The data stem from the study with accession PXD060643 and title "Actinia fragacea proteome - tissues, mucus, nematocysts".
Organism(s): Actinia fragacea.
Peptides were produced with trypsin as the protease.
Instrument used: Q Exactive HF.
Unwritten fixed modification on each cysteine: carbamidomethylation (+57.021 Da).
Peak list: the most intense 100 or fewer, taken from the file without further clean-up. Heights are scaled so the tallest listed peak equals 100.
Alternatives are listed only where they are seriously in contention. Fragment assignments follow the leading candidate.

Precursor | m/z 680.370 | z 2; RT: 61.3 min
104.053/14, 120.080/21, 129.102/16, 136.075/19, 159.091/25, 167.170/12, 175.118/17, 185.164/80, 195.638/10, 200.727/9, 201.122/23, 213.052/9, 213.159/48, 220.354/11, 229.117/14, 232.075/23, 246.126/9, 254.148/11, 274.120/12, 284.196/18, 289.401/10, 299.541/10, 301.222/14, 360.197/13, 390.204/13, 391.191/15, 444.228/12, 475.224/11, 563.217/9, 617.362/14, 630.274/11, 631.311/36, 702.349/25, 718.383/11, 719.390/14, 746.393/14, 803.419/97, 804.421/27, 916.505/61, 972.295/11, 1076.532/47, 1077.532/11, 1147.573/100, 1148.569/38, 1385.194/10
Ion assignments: 175.118 y1, 185.164 a2, 201.122 internal LS, 213.159 b2, 232.075 internal AC, 246.126 internal CI-CO, 274.120 internal CI, 284.196 b3, 391.191 y3, 444.228 b4, 617.362 y5, 746.393 y6, 803.419 y7, 804.421 y7 M+1, 916.505 y8, 1076.532 y9, 1077.532 y9 M+1, 1147.573 y10, 1148.569 y10 M+1
First choice: VIACIGELLSER
Estimated confidence: secure
Formula: C58H102N16O19S; Backbone bonds with an ion: 8 of 11; Protein match: Triosephosphate isomerase (LOC116304410, A0A6P8IS64); Position in protein: 122-133